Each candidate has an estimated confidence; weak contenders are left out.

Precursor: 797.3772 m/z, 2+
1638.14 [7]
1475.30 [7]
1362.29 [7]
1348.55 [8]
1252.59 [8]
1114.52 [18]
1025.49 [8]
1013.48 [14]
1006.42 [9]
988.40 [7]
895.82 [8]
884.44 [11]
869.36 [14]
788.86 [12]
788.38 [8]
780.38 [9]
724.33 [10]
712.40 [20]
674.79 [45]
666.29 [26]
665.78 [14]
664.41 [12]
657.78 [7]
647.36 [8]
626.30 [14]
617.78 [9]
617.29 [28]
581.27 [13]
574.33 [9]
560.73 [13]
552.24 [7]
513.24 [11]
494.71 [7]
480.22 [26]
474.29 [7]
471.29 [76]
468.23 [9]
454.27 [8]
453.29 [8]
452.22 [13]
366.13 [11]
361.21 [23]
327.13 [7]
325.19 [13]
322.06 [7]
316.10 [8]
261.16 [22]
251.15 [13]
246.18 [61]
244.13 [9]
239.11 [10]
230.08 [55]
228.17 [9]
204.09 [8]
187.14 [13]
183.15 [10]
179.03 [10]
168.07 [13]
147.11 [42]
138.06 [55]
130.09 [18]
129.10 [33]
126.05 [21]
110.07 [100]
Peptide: DNLHTEGDHTLDVK
Estimated probability: 99%
PTMs: none
Elemental formula: C66H104N20O26
Share of listed intensity explained: 54%
Observed mass: 1592.740 Da
Assignments: 110.07 immonium H, 129.10 y1-H2O, 130.09 y1-NH3, 147.11 y1, 228.17 y2-H2O, 230.08 b2, 239.11 int. HT, 246.18 y2, 251.15 int. LH, 361.21 y3, 452.22 a4, 474.29 y4, 480.22 b4, 560.73 b10^2, 581.27 b5, 617.29 y11-H2O^2, 617.78 y11-NH3^2, 626.30 y11^2, 665.78 b12-H2O^2, 674.79 b12^2, 712.40 y6, 724.33 b13^2, 788.86 parent-NH3^2, 884.44 y8, 1013.48 y9

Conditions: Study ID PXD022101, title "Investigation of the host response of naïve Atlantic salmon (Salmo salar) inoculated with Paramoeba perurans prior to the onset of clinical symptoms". The sample is from Salmo salar. Recorded for this sample: material: blood serum. Proteolytic enzyme: trypsin. Peptides were fragmented with HCD and the spectra were recorded on Q Exactive.